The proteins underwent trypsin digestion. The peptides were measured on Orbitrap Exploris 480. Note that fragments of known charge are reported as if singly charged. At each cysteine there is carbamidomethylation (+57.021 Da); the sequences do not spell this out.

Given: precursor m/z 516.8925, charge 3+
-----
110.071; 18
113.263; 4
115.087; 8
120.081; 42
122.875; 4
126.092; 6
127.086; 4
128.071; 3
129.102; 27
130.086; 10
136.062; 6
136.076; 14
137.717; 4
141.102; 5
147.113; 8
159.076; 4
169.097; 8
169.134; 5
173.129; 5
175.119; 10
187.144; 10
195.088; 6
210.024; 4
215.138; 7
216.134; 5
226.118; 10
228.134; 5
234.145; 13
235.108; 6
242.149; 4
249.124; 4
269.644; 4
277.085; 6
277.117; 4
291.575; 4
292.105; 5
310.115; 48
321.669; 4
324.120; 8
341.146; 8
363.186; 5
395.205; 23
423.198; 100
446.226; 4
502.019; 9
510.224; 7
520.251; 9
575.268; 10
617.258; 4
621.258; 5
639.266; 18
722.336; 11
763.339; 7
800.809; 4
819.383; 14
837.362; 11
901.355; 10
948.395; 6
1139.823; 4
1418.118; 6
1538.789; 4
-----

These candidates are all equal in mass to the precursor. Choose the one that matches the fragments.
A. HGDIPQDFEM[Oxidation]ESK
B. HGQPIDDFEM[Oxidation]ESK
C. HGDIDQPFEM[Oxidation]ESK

Candidate A, HGDIPQDFEM[Oxidation]ESK.

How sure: 99%
What each peak is: 147.113 y1, 234.145 y2, 363.186 y3, 510.224 y4, 639.266 y5, 901.355 y7, 195.088 b2, 310.115 b3, 423.198 b4, 520.251 b5, 763.339 b7, 129.102 y1-18, 130.086 y1-17, 216.134 y2-18, 446.226 y4-64, 575.268 y5-64, 621.258 y5-18, 722.336 y6-64, 837.362 y7-64, 292.105 b3-18, 395.205 a4, 226.118 internal-PQ, 249.124 internal-FE-28, 277.085 internal-EM[Oxidation], 277.117 internal-FE, 341.146 internal-PQD, 617.258 internal-PQDFE, 110.071 imm. H, 120.081 imm. F